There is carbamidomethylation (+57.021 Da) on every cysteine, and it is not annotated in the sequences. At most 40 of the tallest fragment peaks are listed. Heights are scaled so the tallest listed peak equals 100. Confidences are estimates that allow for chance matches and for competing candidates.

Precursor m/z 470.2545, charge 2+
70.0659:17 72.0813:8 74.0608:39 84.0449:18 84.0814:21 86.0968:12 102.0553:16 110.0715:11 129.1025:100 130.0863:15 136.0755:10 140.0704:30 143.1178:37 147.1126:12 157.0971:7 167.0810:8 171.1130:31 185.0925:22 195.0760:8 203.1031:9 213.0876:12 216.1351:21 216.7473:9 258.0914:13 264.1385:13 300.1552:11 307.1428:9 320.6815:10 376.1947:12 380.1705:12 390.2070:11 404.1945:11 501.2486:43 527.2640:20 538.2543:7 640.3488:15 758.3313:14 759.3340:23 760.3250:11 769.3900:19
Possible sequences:
  AVELHQSR [secure]
PTMs: none
Error: +1.1 ppm
Share of listed intensity explained: 33%
Cleavages seen: 4 of 7
Protein's organism: Mus musculus
Labelled peaks: imm(V) = 72.0813, imm(E-H2O) = 84.0449, imm(L/I) = 86.0968, imm(E) = 102.0553, imm(H) = 110.0715, a2 = 143.1178, b2 = 171.1130, y4^2 = 264.1385, b3 = 300.1552, y5^2 = 320.6815, y6-H2O^2 = 376.1947, y3 = 390.2070, y4 = 527.2640, y5 = 640.3488, y6 = 769.3900

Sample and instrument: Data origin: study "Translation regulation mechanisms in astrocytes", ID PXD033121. The sample material stems from Mus musculus. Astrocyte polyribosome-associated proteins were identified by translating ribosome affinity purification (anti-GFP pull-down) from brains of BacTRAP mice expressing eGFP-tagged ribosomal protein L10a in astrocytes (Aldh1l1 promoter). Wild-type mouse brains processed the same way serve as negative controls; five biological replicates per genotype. The proteins underwent trypsin digestion. The mass spectrometer used was Q Exactive HF, with HCD as the fragmentation method.